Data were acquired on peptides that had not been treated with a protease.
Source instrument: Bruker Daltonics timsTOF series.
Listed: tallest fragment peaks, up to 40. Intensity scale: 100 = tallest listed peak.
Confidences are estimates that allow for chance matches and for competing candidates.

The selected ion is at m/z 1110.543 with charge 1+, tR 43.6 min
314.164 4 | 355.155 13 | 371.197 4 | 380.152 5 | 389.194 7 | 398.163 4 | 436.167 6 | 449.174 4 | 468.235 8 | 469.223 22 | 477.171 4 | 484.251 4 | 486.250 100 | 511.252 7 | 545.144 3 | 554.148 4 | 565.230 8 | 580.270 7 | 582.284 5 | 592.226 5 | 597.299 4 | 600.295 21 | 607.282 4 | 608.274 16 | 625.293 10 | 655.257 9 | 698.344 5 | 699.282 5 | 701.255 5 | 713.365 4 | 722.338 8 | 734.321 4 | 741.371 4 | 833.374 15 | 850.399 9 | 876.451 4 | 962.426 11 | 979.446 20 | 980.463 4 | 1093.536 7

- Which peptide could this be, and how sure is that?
  #1 FSYLNPQEL [high]

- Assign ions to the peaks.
  y3 = 389.194 | y4 = 486.250 | y5 = 600.295 | y6 = 713.365 | y7 = 876.451 | b3 = 398.163 | b4 = 511.252 | b5 = 625.293 | b6 = 722.338 | b7 = 850.399 | b8 = 979.446 | y4-18 = 468.235 | y4-17 = 469.223 | y5-18 = 582.284 | b5-18 = 607.282 | b5-17 = 608.274 | b7-17 = 833.374 | b8-17 = 962.426 | a5 = 597.299 | precursor-17 = 1093.536 | int PQE = 355.155 | b8 M+1 = 980.463

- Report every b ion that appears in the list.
  b3, b4, b5, b6, b7 and b8.

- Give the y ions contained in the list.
  y3, y4, y5, y6 and y7.

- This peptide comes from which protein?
  F-box/LRR-repeat protein 5 (FBXL5, Q9UKA1), residues 217 to 225.